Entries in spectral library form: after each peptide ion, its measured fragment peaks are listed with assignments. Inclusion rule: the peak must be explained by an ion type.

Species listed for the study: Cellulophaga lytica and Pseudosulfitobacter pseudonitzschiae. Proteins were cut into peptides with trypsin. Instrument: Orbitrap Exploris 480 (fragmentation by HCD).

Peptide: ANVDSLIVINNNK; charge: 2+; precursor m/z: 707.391
129.102 ... 18 y1-18
147.113 ... 13 y1
169.061 ... 11 b2-17
186.087 ... 60 b2
261.156 ... 5 y2
285.156 ... 10 b3
329.145 ... 6 int(NVD)
375.202 ... 11 y3
429.234 ... 5 int(DSLI)
472.216 ... 8 y4-17
487.213 ... 6 b5
489.241 ... 38 y4
582.290 ... 8 b6-18
583.272 ... 9 b6-17
600.299 ... 9 b6
602.326 ... 40 y5
684.372 ... 6 y6-17
695.373 ... 100 b7-18
701.396 ... 60 y6
797.453 ... 6 y7-17
814.480 ... 57 y7
927.562 ... 17 y8
1014.595 ... 22 y9
1112.597 ... 6 y10-17
1129.622 ... 38 y10
1228.691 ... 12 y11
Estimated confidence: confident

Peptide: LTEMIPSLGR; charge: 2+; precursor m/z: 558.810
102.055 ... 4 imm(E)
143.118 ... 8 int(LG-28)
171.113 ... 2 int(LG)
173.129 ... 5 int(SL-28)
175.119 ... 3 y1
183.150 ... 3 int(IP-28)
187.144 ... 11 a2
197.128 ... 8 b2-18
201.123 ... 4 int(SL)
203.102 ... 2 int(TE-28)
211.144 ... 2 int(IP)
215.139 ... 11 b2
231.098 ... 5 int(TE)
233.096 ... 2 int(EM-28)
261.090 ... 5 int(EM)
265.159 ... 5 y5^2
326.171 ... 21 b3-18
344.181 ... 15 b3
362.138 ... 10 int(TEM)
374.175 ... 2 int(EMI)
432.255 ... 4 y4
447.227 ... 3 a4
457.209 ... 2 b4-18
475.223 ... 10 b4
511.298 ... 5 y5-18
529.309 ... 100 y5
549.801 ... 2 prec-18^2
570.295 ... 2 b5-18
642.394 ... 22 y6
773.435 ... 24 y7
884.465 ... 3 y8-18
902.477 ... 39 y8
1003.528 ... 8 y9
Estimated confidence: confident

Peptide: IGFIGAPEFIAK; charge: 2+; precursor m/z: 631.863
120.081 ... 78 imm(F)
129.102 ... 4 y1-18
143.118 ... 1 a2
147.113 ... 3 y1
171.113 ... 12 b2
177.102 ... 2 int(GF-28)
205.097 ... 3 int(GF)
218.150 ... 6 y2
227.103 ... 5 int(PE)
233.165 ... 19 int(FI-28)
242.150 ... 2 int(IGA)
261.161 ... 4 int(FI)
290.186 ... 2 a3
318.181 ... 46 b3
331.234 ... 5 y3
355.161 ... 2 int(GAPE)
374.171 ... 11 int(PEF)
389.217 ... 2 int(FIGA)
403.271 ... 11 a4
431.265 ... 2 b4
445.210 ... 2 int(APEF)
473.273 ... 2 y9^2
478.304 ... 9 y4
487.254 ... 6 int(PEFI)
531.332 ... 2 a6
558.293 ... 5 int(PEFIA)
559.319 ... 2 b6
704.398 ... 49 y6
775.435 ... 14 y7
814.453 ... 1 y8-18
832.457 ... 100 y8
932.491 ... 2 b9
945.542 ... 30 y9
1092.612 ... 4 y10
1149.631 ... 19 y11
Estimated confidence: confident